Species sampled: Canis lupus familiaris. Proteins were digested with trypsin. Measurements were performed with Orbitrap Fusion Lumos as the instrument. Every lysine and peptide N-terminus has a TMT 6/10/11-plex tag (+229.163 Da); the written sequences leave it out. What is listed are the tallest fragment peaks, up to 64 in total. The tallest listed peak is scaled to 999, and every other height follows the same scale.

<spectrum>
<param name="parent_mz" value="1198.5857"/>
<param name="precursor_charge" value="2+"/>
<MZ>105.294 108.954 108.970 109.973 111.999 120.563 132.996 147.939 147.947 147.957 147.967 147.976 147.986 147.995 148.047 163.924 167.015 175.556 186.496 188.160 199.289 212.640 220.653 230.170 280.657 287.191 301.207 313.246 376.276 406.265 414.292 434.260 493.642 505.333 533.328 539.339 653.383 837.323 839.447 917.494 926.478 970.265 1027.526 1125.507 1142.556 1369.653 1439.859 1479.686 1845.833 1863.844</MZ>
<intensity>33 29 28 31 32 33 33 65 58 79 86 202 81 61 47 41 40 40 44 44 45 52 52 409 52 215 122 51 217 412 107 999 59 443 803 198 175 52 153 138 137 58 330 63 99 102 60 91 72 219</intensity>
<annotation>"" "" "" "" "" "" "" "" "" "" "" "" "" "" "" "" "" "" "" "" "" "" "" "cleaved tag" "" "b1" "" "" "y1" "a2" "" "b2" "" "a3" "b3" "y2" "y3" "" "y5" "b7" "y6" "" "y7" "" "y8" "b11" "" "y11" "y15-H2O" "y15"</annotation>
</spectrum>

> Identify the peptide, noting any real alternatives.
GFVPTGESSYDTSGENYK - confident

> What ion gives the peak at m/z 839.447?
m/z 839.447 is assigned as y5, that is, the last 5 residues (GENYK), charge 1+.

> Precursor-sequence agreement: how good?
Theory gives m/z 1198.5865; the error is then -0.7 ppm.